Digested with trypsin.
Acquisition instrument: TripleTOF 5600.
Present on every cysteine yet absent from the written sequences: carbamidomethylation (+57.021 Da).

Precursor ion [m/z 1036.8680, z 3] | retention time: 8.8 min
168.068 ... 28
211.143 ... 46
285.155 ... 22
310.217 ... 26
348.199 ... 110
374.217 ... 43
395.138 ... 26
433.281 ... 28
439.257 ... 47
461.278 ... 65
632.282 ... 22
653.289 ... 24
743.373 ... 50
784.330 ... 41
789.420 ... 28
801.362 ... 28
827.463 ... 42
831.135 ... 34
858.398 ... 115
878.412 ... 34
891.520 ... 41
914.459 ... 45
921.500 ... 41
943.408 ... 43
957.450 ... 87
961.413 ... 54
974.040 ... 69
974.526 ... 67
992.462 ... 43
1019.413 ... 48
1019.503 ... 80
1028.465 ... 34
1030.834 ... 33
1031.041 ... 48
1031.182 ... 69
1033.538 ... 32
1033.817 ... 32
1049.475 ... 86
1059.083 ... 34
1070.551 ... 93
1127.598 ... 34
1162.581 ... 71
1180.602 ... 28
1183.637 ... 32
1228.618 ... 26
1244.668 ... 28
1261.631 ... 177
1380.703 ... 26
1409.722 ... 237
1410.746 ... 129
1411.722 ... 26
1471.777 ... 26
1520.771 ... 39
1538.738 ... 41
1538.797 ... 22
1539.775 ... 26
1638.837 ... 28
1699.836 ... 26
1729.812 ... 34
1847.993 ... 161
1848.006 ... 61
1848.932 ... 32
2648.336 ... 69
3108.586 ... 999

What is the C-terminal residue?
Residue: lysine (K).

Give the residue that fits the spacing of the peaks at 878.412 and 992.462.
For a gap of 114.050, the match is asparagine (N), with residue mass 114.043.

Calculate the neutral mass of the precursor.
3107.582 Da, obtained as 3 × (m/z − 1.00728).

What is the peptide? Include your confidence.
#1 YAIICQENGLVPIVEPEILVDGSHSIDK, 99%

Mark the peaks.
y7+	743.373
y8+ +D	858.398
y10+ +LV	1070.551
y11+ +I	1183.637
y13+ +PE	1409.722
y14+ +E	1538.797
y17+ +PIV	1847.993
y18++ +V	974.040
y20++ +GL	1059.083
y23++ +QEN	1244.668
y24+ +C	2648.336
b4+	461.278
b7+ +CQE	878.412
b8+ +N	992.462
b9+ +G	1049.475
b11+ +LV	1261.631
b13+ +PI	1471.777
y14-H2O+	1520.771
a4+	433.281
int NGL	285.155
int PIVE	439.257

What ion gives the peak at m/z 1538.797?
m/z 1538.797: y14+, the last 14 residues (EPEILVDGSHSIDK), charge 1+.

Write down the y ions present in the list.
y7, y8, y10, y11, y13, y14, y17, y18, y20, y23 and y24.

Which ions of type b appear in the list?
b4, b7, b8, b9, b11 and b13.

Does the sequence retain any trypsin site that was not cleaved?
There are none.